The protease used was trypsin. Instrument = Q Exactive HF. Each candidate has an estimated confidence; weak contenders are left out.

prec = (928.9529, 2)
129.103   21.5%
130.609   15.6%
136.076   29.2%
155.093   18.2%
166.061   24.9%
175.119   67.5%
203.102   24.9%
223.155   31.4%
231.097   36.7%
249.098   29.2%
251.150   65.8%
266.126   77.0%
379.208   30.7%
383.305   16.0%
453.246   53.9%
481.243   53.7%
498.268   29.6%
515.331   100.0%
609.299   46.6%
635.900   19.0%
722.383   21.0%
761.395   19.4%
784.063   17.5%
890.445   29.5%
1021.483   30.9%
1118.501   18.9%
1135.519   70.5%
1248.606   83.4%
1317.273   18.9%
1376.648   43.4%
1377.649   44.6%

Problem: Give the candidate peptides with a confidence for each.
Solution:
  TELHQINMEMDVLQR	almost certain

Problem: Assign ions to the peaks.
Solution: 175.119 y1, 203.102 a2, 223.155 internal-LH-CO, 231.097 b2, 251.150 internal-LH, 266.126 internal-HQ, 379.208 internal-LHQ, 453.246 a4, 481.243 b4, 515.331 y4, 609.299 b5, 722.383 b6, 761.395 y6, 890.445 y7, 1021.483 y8, 1118.501 y9-NH3, 1135.519 y9, 1248.606 y10, 1376.648 y11, 1377.649 y11 iso1

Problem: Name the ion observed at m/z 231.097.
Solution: That peak, m/z 231.097, is b2: the first 2 residues (TE), charge 1+.

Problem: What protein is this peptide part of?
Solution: Probable ATPase (PMI0740, B4ET52, Proteus mirabilis), residues 434 to 448.

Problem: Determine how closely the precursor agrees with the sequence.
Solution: m/z (calc) = 928.9533; error = -0.4 ppm.

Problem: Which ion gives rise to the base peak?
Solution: For m/z 515.331, the assignment is y4: the last 4 residues (VLQR), charge 1+.